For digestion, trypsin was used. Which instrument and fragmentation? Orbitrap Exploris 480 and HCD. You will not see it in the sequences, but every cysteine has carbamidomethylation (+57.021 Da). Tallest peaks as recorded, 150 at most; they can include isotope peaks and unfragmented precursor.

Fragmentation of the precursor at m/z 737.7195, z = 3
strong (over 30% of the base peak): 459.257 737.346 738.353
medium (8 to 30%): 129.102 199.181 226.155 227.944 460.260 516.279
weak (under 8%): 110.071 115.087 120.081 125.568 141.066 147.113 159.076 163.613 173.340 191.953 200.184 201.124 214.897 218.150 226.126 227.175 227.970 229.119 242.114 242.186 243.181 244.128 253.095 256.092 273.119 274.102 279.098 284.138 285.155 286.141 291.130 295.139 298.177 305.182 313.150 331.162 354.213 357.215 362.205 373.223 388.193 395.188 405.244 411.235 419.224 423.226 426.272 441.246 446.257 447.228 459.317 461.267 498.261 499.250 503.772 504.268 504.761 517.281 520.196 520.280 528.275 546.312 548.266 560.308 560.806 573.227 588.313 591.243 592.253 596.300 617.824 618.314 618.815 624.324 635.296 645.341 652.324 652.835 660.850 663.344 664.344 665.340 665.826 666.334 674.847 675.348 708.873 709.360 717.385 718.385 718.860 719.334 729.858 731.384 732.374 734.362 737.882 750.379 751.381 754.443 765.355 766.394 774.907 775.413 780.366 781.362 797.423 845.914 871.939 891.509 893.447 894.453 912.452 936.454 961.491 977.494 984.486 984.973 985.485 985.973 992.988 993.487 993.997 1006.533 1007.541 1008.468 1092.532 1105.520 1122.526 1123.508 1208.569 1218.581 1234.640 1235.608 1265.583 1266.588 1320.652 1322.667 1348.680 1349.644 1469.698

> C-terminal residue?
The residue is serine (S).

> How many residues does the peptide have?
20 residues.

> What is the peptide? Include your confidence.
IIDKNGIHDLDNISFPKQGS
ID confidence: secure

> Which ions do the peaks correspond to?
516.279 → y5
199.181 → a2
750.379 → y7
674.847 → b12^2
503.772 → b9^2
675.348 → b12^2 iso1
617.824 → b11^2
663.344 → y6
517.281 → y5 iso1
227.175 → b2
273.119 → y3-18
110.071 → immonium H
291.130 → y3
993.487 → y18^2 iso1
419.224 → y4
751.381 → y7 iso1
354.213 → PKQ internal
499.250 → y5-17
992.988 → y18^2
200.184 → a2 iso1
120.081 → immonium F
754.443 → b7
666.334 → b12-17^2
766.394 → b14-17^2
1092.532 → y10
411.235 → PKQG internal
984.486 → y18-17^2
731.384 → b13^2
977.494 → y9
1320.652 → y12
1006.533 → b9
498.261 → y5-18
652.324 → y12-17^2
1348.680 → b12
560.308 → b10^2
774.907 → b14^2
664.344 → y6 iso1
775.413 → b14^2 iso1
560.806 → b10^2 iso1
993.997 → y18^2 iso2
285.155 → NGI internal
1007.541 → b9 iso1
645.341 → y6-18
732.374 → y7-18
1234.640 → b11
891.509 → b8
373.223 → FPK internal
446.257 → b8^2
274.102 → y3-17
624.324 → b6-17
357.215 → IDK internal
423.226 → y8-18^2

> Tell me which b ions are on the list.
b2, b7, b8, b9, b10, b11, b12, b13 and b14.